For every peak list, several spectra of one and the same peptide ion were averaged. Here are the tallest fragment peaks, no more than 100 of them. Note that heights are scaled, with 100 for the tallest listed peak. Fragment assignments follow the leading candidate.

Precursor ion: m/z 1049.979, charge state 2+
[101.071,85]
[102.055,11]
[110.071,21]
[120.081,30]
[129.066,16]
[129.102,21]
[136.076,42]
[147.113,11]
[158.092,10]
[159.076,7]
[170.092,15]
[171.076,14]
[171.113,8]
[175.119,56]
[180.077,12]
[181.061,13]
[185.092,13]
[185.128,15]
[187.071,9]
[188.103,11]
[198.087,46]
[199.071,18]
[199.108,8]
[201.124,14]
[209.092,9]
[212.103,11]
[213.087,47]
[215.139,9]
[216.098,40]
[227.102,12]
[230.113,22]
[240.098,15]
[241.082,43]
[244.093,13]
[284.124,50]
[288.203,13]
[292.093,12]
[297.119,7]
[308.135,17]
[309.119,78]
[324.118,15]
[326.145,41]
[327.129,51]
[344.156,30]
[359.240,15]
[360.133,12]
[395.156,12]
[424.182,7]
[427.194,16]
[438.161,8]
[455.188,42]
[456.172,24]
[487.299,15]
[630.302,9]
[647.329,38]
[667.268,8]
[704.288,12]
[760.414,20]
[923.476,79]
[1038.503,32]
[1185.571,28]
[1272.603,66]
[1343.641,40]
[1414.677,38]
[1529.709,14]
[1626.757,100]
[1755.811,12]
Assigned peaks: 101.071 [a(1)] | 102.055 [imm(E)] | 120.081 [imm(F)] | 136.076 [imm(Y)] | 158.092 [y(1)-NH3] | 159.076 [int(AS)] | 175.119 [y(1)] | 185.092 [int(PD-CO)] | 185.128 [int(AL)] | 187.071 [int(DA)] | 188.103 [a(2)] | 198.087 [b(2)-H2O] | 199.071 [b(2)-NH3] | 199.108 [int(EP-CO)] | 209.092 [int(EP-H2O)] | 212.103 [int(AAS-H2O)] | 213.087 [int(PD)] | 216.098 [b(2)] | 227.102 [int(EP)] | 230.113 [int(AAS)] | 284.124 [int(PDA)] | 288.203 [y(2)] | 326.145 [b(3)-H2O] | 327.129 [b(3)-NH3] | 344.156 [b(3)] | 359.240 [y(3)] | 360.133 [int(C[+57.0215]QA)] | 455.188 [b(4)-H2O] | 456.172 [b(4)-NH3] | 487.299 [y(4)] | 630.302 [y(5)-NH3] | 647.329 [y(5)] | 667.268 [b(6)-H2O] | 760.414 [y(6)] | 923.476 [y(7)] | 1038.503 [y(8)] | 1185.571 [y(9)] | 1272.603 [y(10)] | 1343.641 [y(11)] | 1414.677 [y(12)] | 1529.709 [y(13)] | 1626.757 [y(14)] | 1755.811 [y(15)]
Shortlist: {"QSQEPDAASFDYIC[+57.0215]QALR": "firm"}
Modifications: carbamidomethylation on C14; Protein match: Chemotaxis protein CheA (cheA, P07363)

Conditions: Sample species: Escherichia coli. Fragmentation | HCD.